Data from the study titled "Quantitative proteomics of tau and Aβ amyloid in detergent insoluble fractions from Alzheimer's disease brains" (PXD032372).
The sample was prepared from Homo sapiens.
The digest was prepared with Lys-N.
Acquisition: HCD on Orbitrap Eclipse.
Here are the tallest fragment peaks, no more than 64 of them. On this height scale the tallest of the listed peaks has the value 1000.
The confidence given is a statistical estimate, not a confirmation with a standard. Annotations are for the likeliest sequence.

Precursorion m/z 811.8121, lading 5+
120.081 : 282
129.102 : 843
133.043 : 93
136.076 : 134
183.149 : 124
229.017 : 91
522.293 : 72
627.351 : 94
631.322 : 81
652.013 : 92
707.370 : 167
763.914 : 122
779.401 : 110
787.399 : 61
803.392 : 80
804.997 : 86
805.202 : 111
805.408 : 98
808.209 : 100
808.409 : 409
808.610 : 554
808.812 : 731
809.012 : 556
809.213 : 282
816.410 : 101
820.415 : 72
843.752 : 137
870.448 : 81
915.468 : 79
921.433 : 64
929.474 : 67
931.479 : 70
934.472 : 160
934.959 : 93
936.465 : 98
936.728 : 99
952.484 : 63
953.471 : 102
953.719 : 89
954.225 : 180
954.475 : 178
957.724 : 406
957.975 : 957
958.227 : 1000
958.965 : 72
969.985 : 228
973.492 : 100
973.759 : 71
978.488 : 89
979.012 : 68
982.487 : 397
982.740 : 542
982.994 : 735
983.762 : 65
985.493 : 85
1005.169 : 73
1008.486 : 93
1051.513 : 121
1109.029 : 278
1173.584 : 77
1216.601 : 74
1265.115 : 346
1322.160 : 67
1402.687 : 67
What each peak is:
921.43 y8
820.42 y15++
934.47 y17++ +EV
969.99 y18++ +A
1051.51 y19++ +Y
1109.03 y20++ +D
1216.60 y22++ +SK
1265.12 y23++ +P
843.75 y23+++
522.29 b9++
627.35 b11++ +PI
707.37 b12++ +C(cam)
763.91 b13++ +L
652.01 b17+++
808.21 p-H2O^5
808.41 p-NH3^5
120.08 imm. F
133.04 imm. C(cam)
136.08 imm. Y
808.61 p-NH3^5 isotope
808.81 p-NH3^5 2nd isotope
809.01 p-NH3^5 3rd isotope
Best match: KVSVNERVMPIC(cam)LPSKDYAEVGRVGYVSGWGRNANF (prob. 90%)
PTMs: carbamidomethylation on C12
Intensity explained: 37%
Backbone bonds with an ion: 11 of 35
Protein: Haptoglobin (HP, P00738)
Species: Homo sapiens
Precursor neutral mass: 4054.024 Da
Order taken from the database: K1-M9, P10-I11, S15-K16, E20-V21, G22-S28, G29-F36